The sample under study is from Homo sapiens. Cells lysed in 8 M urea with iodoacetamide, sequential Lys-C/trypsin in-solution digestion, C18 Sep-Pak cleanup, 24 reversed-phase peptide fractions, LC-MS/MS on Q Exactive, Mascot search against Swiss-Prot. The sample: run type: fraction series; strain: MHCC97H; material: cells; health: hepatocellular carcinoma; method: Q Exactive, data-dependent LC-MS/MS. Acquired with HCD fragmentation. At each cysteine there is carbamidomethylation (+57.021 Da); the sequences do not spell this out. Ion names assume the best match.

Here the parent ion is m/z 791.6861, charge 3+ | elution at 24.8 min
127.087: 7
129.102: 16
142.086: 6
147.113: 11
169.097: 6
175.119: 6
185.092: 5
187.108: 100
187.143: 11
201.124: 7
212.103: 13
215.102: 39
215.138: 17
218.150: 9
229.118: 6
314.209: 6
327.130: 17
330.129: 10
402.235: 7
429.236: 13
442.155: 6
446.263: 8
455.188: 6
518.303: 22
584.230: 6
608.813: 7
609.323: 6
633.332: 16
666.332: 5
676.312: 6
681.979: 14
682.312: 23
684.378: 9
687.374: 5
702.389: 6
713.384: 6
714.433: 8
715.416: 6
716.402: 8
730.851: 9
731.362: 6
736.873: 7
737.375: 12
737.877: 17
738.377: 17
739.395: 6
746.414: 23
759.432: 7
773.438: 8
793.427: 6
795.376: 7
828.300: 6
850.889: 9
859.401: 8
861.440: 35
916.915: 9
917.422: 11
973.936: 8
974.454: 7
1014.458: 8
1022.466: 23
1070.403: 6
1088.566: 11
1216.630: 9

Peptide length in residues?
21 residues in total.

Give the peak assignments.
[(147.113, "y1 +K"), (518.303, "y4 +SQR"), (633.332, "y5 +D"), (746.414, "y6 +L"), (861.440, "y7 +D"), (1088.566, "y9 +NI"), (1216.630, "y11 +GA"), (608.813, "y11^2"), (666.332, "y12^2 +D"), (730.851, "y13^2 +E"), (795.376, "y14^2 +E"), (859.401, "y15^2 +Q"), (916.915, "y16^2 +D"), (973.936, "y17^2 +N"), (1022.466, "y18^2 +P"), (681.979, "y18^3"), (215.102, "b2 +DV"), (330.129, "b3 +D"), (129.102, "y1-H2O"), (850.889, "y15-NH3^2"), (187.108, "a2"), (201.124, "internal-ID-CO"), (212.103, "internal-PN"), (229.118, "internal-ID"), (327.130, "internal-DPN"), (442.155, "internal-DPND"), (455.188, "internal-PNDQ"), (584.230, "internal-PNDQE"), (682.312, "y18^3 iso1"), (917.422, "y16^2 iso1")]

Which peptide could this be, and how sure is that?
DVDPNDQEEDGANIDLDSQRK, 99%